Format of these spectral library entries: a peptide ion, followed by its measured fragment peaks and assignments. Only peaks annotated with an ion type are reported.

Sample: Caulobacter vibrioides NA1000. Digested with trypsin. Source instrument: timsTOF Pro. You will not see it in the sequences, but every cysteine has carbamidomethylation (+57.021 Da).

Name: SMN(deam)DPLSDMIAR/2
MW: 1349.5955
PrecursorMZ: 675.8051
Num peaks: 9
334.109 266 b3
442.739 185 y8-H2O++
449.136 211 b4
605.307 335 y5
692.340 999 y6
805.425 604 y7
902.476 498 y8
1017.504 303 y9
1132.544 562 y10
Est. probability: 99%

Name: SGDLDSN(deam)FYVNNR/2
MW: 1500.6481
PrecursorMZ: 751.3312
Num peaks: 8
260.088 419 b3
403.204 319 y3
488.198 514 b5
665.335 842 y5
812.407 593 y6
927.442 267 y7
1014.464 999 y8
1129.504 444 y9
Est. probability: 99%

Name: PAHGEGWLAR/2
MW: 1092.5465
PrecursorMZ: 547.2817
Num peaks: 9
306.152 239 b3
489.751 88 y9-H2O++
538.275 91 precursor-H2O++
538.773 186 precursor-NH3++
602.344 367 y5
735.332 154 b7
788.400 999 y7
925.464 880 y8
996.483 78 y9
Est. probability: 98%

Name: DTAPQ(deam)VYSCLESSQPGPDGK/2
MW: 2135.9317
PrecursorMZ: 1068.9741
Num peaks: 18
398.200 32 y4-H2O
416.208 82 y4
514.215 60 b5
552.271 21 y6-H2O
570.286 646 y6
595.283 130 b6-H2O
613.289 137 b6
698.336 28 y7
776.341 69 b7
845.382 37 b8-H2O
872.411 124 y9
960.926 37 y18++
961.431 66 y18++ isotope
1001.446 39 y10
1002.455 107 y19-H2O++
1344.596 22 y13-NH3
1849.826 541 y17
2136.936 999 precursor
Est. probability: 98%